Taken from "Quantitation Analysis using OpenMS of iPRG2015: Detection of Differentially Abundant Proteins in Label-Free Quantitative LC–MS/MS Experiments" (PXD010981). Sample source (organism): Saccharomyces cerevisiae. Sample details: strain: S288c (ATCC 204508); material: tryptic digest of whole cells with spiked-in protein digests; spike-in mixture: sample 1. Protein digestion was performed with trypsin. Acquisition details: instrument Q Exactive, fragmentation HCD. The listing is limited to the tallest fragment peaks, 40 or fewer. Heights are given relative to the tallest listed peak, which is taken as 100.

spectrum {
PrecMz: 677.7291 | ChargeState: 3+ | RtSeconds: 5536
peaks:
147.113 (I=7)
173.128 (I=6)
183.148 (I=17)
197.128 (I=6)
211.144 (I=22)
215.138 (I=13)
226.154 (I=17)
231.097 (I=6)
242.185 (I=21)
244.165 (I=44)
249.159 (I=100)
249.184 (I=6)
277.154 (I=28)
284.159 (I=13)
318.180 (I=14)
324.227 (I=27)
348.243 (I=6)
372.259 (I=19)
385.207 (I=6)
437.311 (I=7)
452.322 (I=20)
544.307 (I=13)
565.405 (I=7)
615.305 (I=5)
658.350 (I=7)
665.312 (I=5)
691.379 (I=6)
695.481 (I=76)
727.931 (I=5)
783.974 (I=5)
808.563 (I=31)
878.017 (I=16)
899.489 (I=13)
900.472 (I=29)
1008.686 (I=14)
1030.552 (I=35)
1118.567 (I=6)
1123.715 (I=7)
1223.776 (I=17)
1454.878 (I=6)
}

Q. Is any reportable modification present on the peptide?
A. No, nothing to report.

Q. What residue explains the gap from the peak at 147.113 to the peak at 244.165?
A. The match is proline (P): gap 97.052, residue mass 97.053.

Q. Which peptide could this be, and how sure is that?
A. YLSTITETNSILPILKPK
Confidence in the match: high

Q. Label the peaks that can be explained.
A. [(249.159, "a2"), (695.481, "y6"), (244.165, "y2"), (808.563, "y7"), (277.154, "b2"), (324.227, "int(ILP)"), (211.144, "int(LP)"), (242.185, "int(LK)"), (452.322, "int(PILK)"), (372.259, "y3"), (1223.776, "y11"), (183.148, "int(LP-CO)"), (226.154, "y2-H2O"), (878.017, "y16 2+"), (1008.686, "y9"), (215.138, "int(TI)"), (147.113, "y1"), (437.311, "int(ILPI)"), (231.097, "int(TE)"), (348.243, "y6 2+"), (197.128, "int(TI-H2O)"), (783.974, "y14 2+")]

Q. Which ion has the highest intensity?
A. Ion a2 is the peak at m/z 249.159: the first 2 residues (YL), charge 1+, minus CO.

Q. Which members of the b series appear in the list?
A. b2.